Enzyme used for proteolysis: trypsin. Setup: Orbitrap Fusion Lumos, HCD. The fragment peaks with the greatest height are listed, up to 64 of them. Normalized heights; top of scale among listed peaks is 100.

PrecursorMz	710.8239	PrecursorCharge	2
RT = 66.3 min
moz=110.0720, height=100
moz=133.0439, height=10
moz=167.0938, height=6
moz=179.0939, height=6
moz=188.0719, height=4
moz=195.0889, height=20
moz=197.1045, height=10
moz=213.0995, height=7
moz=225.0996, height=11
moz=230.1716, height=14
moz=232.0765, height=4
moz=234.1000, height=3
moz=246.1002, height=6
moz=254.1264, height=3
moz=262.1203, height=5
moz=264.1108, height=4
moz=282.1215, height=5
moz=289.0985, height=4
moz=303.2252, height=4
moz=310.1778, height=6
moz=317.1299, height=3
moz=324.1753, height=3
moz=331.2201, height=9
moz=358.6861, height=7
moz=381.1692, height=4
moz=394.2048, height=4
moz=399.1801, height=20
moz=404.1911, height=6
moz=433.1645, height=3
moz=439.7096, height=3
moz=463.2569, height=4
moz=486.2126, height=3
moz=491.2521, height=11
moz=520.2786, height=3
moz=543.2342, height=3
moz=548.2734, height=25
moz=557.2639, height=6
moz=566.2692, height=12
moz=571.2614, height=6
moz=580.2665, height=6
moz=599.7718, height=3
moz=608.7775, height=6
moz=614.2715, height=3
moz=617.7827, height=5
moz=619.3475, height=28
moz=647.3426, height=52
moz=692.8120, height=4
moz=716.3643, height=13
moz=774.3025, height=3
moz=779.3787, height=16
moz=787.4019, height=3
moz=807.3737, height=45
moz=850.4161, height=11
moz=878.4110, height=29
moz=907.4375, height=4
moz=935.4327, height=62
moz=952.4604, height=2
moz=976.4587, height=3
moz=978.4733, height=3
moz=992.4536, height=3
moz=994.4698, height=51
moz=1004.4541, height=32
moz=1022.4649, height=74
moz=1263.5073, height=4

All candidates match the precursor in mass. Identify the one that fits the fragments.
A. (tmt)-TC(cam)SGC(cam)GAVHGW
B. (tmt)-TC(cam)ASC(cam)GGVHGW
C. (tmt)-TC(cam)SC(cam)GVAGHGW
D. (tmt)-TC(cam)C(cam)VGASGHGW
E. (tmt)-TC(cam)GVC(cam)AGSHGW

E, i.e. (tmt)-TC(cam)GVC(cam)AGSHGW.

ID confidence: 0.99
Identified fragments: {"immonium H": 110.0720, "b8": 1022.4649, "b7": 935.4327, "b4": 647.3426, "a8": 994.4698, "b5": 807.3737, "b8-H2O": 1004.4541, "b6": 878.4110, "a4": 619.3475, "b3": 548.2734, "y3": 399.1801, "HG internal": 195.0889, "a5": 779.3787, "intact tag": 230.1716, "a6": 850.4161, "SH internal": 225.0996, "b2": 491.2521, "SH-CO internal": 197.1045, "immonium C(cam)": 133.0439, "b1": 331.2201, "HG-CO internal": 167.0938, "b10(2+)": 608.7775, "b9-H2O(2+)": 571.2614, "b9(2+)": 580.2665, "GSH internal": 282.1215, "y2": 262.1203, "a7": 907.4375, "a1": 303.2252, "y3-H2O": 381.1692, "a2": 463.2569, "C(cam)A internal": 232.0765, "C(cam)AG internal": 289.0985, "GSH-H2O internal": 264.1108, "y6": 614.2715, "y7": 774.3025, "C(cam)GV internal": 317.1299, "y5": 543.2342, "y4": 486.2126, "a3": 520.2786, "b10-H2O(2+)": 599.7718}